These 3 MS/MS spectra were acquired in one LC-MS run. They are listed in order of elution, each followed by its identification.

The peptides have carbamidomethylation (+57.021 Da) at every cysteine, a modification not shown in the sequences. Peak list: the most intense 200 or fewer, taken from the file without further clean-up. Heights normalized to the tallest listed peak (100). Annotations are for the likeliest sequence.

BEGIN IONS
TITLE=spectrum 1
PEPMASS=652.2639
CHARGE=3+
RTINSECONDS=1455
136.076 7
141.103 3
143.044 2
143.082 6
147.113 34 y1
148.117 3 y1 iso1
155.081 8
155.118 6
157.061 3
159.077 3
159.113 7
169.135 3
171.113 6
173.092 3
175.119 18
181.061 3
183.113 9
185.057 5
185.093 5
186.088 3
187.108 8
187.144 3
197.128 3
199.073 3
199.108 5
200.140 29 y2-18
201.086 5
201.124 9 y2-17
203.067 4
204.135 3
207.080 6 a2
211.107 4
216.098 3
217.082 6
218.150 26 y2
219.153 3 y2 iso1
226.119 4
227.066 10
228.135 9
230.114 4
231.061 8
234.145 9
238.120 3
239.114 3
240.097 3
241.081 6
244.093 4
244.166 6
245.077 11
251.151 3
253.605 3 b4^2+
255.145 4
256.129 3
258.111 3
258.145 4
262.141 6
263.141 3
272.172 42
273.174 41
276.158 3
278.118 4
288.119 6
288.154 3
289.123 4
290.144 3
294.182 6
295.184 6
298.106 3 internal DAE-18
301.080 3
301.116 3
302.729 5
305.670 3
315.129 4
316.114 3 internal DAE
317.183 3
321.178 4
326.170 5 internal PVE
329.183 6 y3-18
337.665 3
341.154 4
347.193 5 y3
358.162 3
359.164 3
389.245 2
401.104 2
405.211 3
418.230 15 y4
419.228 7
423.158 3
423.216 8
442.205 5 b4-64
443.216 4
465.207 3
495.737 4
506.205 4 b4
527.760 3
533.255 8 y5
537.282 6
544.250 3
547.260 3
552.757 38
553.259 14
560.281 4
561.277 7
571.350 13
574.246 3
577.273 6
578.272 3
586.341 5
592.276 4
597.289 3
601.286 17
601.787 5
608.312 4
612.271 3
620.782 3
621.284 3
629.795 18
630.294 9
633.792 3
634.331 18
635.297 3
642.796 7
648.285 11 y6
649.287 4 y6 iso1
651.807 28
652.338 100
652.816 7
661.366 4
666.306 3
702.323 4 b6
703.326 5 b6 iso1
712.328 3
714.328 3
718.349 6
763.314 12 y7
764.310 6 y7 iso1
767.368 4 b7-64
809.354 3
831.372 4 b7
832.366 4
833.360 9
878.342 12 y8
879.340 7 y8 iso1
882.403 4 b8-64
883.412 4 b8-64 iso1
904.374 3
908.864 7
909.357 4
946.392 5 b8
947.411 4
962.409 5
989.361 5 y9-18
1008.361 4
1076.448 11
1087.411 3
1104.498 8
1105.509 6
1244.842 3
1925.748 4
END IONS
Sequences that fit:
* M[+15.9949]SDRPVEDEDDDDAEAK isolated at M+2 (98%)
Order not shown by the fragments: M1-R4, P5-V6

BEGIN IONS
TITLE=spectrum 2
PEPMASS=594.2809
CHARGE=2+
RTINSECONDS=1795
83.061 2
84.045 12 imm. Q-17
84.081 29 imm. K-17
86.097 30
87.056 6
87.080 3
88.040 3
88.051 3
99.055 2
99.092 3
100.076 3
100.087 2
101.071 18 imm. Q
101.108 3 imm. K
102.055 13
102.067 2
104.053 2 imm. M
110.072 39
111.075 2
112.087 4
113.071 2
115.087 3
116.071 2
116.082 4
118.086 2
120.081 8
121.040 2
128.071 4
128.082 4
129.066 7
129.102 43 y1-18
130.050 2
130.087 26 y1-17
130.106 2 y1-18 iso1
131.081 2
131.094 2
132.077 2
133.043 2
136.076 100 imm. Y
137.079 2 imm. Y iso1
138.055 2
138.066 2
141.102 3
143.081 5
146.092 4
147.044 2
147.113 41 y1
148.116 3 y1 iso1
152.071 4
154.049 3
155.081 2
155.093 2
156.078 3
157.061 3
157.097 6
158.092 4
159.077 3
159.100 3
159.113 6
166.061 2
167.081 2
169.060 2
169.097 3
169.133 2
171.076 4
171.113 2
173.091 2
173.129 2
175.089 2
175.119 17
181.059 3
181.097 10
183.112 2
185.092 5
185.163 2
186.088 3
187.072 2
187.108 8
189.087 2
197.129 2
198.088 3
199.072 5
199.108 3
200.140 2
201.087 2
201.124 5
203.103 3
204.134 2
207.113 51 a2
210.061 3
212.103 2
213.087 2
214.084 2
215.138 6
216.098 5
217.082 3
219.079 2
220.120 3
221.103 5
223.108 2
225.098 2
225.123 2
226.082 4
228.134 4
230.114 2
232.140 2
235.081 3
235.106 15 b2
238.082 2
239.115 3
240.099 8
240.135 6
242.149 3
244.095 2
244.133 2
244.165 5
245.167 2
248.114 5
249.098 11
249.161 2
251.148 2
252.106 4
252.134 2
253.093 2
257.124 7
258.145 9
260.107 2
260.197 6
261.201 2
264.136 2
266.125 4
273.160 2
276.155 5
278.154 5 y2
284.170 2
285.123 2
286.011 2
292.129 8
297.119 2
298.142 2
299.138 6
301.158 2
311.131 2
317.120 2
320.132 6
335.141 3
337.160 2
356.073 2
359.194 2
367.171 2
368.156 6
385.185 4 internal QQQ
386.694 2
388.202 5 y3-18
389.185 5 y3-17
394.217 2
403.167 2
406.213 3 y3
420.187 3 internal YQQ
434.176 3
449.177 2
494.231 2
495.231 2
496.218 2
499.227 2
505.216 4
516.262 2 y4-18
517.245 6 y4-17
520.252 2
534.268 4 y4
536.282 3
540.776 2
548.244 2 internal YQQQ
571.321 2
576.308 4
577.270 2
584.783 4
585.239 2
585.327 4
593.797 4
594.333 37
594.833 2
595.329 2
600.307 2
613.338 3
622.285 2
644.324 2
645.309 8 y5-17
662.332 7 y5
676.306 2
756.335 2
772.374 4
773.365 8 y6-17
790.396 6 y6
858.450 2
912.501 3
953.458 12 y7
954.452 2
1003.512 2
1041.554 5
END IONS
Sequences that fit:
* AYYQQQQMK (99%)
Peptide ends: one end was not made by the enzyme; Order not shown by the fragments: A1-Y2

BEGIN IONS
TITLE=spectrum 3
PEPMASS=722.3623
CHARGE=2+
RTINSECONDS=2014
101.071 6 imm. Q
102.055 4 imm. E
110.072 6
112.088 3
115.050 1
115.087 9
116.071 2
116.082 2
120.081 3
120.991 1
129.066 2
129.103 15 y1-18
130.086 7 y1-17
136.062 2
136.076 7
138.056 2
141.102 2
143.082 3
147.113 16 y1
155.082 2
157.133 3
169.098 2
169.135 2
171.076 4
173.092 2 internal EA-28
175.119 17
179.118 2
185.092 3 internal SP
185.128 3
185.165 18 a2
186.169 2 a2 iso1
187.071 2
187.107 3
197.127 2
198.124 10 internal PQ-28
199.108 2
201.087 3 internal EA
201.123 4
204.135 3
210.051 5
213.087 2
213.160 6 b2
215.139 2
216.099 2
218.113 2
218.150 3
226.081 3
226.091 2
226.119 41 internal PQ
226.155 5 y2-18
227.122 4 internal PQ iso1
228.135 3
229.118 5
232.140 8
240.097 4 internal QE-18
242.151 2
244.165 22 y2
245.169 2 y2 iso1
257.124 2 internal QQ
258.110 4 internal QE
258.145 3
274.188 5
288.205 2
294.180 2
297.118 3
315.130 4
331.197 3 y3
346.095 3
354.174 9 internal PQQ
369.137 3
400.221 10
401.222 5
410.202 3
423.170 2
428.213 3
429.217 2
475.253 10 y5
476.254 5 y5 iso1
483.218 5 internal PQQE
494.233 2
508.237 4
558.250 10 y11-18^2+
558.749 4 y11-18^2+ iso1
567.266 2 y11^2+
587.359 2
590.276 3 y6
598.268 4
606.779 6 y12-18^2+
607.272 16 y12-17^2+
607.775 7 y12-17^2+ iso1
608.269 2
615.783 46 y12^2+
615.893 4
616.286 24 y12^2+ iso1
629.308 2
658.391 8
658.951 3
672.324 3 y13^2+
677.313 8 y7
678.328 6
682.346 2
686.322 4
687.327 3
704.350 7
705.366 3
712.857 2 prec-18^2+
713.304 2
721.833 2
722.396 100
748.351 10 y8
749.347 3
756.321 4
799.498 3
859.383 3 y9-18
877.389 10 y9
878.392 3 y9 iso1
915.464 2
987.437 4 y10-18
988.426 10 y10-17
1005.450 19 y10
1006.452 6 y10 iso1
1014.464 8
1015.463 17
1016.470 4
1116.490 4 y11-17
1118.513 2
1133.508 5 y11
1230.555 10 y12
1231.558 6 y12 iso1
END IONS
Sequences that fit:
* VLPQQEASDSGSPK isolated at M+1 (99%)
Order not shown by the fragments: S10-G11

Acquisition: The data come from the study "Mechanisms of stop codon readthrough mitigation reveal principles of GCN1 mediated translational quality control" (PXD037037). Species listed for the study: Caenorhabditis elegans and Homo sapiens. Proteins were subjected to digestion with trypsin. Tandem mass spectra were obtained on Q Exactive HF by means of HCD fragmentation.